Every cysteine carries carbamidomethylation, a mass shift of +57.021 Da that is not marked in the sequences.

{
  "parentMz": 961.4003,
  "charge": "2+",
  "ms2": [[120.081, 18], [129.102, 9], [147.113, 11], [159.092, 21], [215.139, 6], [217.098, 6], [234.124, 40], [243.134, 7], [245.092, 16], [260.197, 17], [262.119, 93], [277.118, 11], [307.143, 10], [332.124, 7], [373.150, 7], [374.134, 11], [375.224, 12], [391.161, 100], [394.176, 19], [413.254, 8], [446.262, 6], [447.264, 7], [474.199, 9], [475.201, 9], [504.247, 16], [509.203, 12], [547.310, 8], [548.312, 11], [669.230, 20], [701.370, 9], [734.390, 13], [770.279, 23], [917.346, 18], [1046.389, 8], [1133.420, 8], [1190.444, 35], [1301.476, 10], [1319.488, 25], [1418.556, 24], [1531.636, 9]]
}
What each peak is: [(147.11, "y1"), (307.14, "y2"), (394.18, "y3"), (509.20, "y4"), (669.23, "y5"), (770.28, "y6"), (917.35, "y7"), (1046.39, "y8"), (1133.42, "y9"), (1190.44, "y10"), (1319.49, "y11"), (1418.56, "y12"), (1531.64, "y13"), (262.12, "b2"), (391.16, "b3"), (504.25, "b4"), (129.10, "y1-H2O"), (1301.48, "y11-H2O"), (245.09, "b2-NH3"), (373.15, "b3-H2O"), (374.13, "b3-NH3"), (234.12, "a2"), (215.14, "int. EI-CO"), (243.13, "int. EI"), (277.12, "int. FE"), (120.08, "Imm-F")]
Rank 1: NFEIVEGSEFTCDSCK
Confidence: secure
Mods: only the fixed ones | Calculated monoisotopic mass: 1920.7870 Da | Error: -0.5 ppm | Bond coverage: 14 of 15 | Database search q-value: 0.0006

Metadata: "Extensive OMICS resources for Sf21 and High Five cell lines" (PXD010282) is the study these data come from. Species in the dataset: Spodoptera frugiperda and Trichoplusia ni. Sample conditions: strain: Sf21; material: cells; extract: tryptic peptides, high pH reversed-phase prefractionated; method: MaxQuant Andromeda peak list, HCD FTMS. Enzyme: trypsin. Multiply charged fragments may be listed at their singly charged m/z, since the data were charge-deconvoluted.